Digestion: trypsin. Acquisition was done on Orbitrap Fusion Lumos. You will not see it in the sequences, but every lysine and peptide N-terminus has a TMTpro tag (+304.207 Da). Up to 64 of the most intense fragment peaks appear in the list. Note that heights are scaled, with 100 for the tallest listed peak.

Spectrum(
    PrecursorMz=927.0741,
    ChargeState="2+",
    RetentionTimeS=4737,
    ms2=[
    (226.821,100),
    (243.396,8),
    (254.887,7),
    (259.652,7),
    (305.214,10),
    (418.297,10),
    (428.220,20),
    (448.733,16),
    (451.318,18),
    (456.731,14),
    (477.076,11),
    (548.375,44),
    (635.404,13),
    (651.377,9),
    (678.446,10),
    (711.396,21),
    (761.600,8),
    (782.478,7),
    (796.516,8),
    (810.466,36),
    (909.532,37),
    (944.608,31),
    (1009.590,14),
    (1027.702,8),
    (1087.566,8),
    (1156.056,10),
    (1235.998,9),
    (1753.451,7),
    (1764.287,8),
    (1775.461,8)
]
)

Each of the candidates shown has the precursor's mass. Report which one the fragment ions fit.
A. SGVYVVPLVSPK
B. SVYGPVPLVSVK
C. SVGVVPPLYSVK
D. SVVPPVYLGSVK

Final answer: A, SGVYVVPLVSPK.

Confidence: 99%
Annotation:
305.214,tag ion
451.318,y1
548.375,y2
635.404,y3
711.396,b4
810.466,b5
909.532,b6
944.608,y6